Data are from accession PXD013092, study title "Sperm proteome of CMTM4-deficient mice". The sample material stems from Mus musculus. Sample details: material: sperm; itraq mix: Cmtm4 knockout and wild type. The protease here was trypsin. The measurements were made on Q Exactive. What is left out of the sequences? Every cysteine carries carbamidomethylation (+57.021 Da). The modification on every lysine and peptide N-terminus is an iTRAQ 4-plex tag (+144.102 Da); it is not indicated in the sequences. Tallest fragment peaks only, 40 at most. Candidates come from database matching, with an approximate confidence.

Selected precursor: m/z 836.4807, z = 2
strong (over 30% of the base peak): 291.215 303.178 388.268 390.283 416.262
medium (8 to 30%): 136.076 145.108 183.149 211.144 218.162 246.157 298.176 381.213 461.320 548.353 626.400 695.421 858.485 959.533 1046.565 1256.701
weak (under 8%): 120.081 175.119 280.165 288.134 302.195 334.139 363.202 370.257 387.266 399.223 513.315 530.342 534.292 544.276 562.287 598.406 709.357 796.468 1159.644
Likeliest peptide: TGLPLSTYFSAVK 50%; else TGLPISTYFSAVK 50%
The I/L forms fit the peaks equally well.
Observed mass: 1670.947 Da
Peak identities for the first candidate:
  120.081 immonium F
  136.076 immonium Y
  145.108 tag ion
  183.149 internal-LP-CO
  211.144 internal-LP
  218.162 a1
  246.157 b1
  280.165 internal-PLS-H2O
  291.215 y1
  298.176 internal-PLS
  303.178 b2
  388.268 a3
  390.283 y2
  399.223 internal-PLST
  416.262 b3
  461.320 y3
  513.315 b4
  530.342 y4-H2O
  548.353 y4
  562.287 internal-PLSTY
  598.406 a5
  626.400 b5
  695.421 y5
  709.357 internal-PLSTYF
  796.468 b7-H2O
  858.485 y6
  959.533 y7
  1046.565 y8
  1159.644 y9
  1256.701 y10